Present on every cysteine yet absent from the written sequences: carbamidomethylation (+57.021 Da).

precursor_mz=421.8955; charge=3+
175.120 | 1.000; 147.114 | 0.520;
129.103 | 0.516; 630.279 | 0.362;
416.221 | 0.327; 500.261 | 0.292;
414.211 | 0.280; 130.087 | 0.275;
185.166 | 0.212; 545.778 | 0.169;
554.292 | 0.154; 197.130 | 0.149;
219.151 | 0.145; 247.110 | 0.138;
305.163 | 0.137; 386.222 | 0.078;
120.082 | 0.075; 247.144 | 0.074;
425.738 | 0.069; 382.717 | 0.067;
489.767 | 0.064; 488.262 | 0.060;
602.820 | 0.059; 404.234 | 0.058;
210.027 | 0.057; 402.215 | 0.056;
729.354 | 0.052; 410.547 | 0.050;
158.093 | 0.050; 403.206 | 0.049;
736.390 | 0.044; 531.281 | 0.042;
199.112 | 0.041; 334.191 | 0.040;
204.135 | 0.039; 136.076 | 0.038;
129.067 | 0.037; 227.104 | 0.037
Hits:
* REQPPRPNNR (0.99)
Modified residues: none
Molecular formula: C51H86N22O16
Monoisotopic mass: 1262.6592 Da
Share of listed intensity explained: 44%
Backbone bonds with an ion: 7 of 9
Stretches of unproven order: P4-R6
Marked peaks:
158.093  y1-NH3
175.120  y1
382.717  b6++
403.206  y3
414.211  b3
416.221  precursor-NH3+++
425.738  y7++
488.262  b8++
489.767  y8++
500.261  y4
545.778  y9-NH3++
554.292  y9++
736.390  y6-NH3

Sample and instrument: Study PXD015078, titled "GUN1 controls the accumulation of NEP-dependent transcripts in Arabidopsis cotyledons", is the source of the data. Sample: Arabidopsis thaliana. Experimental condition: strain: Col-0; genotype: wild type; material: seedlings (cotyledons); treatment: lincomycin; time: 6 days after sowing; extract: soluble protein fraction. Digestion was done with trypsin. Mass spectrometer: Q Exactive.